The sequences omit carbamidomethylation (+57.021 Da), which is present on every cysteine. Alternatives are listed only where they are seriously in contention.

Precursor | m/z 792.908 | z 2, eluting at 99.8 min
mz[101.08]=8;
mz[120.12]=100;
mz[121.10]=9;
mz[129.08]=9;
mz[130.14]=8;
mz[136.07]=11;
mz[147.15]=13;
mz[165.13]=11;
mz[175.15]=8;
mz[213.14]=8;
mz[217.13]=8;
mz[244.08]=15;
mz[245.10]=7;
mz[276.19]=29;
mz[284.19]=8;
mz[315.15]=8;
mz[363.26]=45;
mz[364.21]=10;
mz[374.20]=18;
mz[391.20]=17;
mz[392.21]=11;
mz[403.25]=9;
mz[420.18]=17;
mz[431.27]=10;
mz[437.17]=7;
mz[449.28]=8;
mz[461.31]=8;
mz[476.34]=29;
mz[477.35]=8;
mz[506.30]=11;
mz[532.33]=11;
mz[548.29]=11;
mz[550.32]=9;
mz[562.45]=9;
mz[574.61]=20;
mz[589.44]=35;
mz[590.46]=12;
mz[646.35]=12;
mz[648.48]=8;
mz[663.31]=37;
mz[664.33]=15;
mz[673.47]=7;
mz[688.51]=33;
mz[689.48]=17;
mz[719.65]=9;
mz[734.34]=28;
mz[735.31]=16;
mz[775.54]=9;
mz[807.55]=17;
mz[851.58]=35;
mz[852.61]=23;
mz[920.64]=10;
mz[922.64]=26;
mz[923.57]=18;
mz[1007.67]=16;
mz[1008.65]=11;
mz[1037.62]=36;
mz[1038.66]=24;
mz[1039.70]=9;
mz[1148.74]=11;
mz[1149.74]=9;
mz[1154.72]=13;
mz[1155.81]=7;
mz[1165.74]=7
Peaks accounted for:
y1	175.15
a2	217.13
y3-18	391.20
a4	403.25
b4	431.27
y4	506.30
a5	550.32
b6-17	648.48
y6-18	688.51
y6-18 isotope	689.48
y13^2+	719.65
y7	807.55
y8	920.64
y9	1007.67
y9 isotope	1008.65
y10	1154.72
y10 isotope	1155.81
Peptide call: FPDAFSLTSLPFSR, 99%
Elemental formula: C75H109N17O21; Intensity explained: 20%; Cleavages seen: 7 of 13; Species: Toxoplasma gondii; Order not shown by the fragments: P2-A4, T8-L10, P11-S13

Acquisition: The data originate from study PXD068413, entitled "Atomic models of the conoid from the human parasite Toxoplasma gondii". Organism of origin: Toxoplasma gondii. Digestion protease: trypsin. Spectra from Orbitrap Eclipse. The fragment scans are low resolution (about ±0.5 m/z).